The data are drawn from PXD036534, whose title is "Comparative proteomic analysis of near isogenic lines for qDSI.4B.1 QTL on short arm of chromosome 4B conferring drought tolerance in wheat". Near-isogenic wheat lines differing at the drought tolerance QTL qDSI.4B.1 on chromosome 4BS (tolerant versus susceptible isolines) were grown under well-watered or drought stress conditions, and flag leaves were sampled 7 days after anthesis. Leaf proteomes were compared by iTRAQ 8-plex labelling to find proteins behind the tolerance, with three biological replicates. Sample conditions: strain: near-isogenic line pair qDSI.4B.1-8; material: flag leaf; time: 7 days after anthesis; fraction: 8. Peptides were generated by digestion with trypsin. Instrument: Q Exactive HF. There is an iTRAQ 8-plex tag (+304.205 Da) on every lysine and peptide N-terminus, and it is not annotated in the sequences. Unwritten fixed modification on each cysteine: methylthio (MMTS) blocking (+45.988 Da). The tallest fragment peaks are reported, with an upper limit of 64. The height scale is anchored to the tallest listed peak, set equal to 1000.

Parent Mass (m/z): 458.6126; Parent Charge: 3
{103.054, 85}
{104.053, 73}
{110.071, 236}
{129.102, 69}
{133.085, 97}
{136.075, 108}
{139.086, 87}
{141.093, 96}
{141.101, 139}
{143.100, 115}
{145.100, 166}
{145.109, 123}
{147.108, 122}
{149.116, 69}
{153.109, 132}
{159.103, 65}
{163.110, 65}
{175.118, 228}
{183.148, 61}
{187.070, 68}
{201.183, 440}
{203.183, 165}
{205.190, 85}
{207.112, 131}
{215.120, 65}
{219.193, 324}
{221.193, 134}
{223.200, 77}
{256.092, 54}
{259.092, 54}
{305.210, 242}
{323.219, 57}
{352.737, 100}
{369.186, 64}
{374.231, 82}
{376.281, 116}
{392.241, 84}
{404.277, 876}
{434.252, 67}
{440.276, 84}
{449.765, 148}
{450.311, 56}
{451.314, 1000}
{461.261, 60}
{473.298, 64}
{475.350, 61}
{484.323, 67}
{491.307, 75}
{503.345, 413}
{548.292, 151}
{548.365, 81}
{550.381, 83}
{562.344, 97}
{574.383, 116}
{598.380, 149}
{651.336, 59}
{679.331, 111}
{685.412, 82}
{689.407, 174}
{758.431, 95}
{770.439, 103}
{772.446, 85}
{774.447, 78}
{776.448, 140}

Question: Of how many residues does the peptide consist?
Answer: It contains 7 residues.

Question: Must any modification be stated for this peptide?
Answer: No modification to report.

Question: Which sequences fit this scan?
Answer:
* VVADSFK (high, 99%)

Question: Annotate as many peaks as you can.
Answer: 451.314 y1 +K; 598.380 y2 +F; 685.412 y3 +S; 404.277 b1 +V; 503.345 b2 +V; 574.383 b3 +A; 689.407 b4 +D; 758.431 b5-H2O; 376.281 a1; 475.350 a2; 305.210 cleaved tag

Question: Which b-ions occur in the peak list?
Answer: b1, b2, b3 and b4.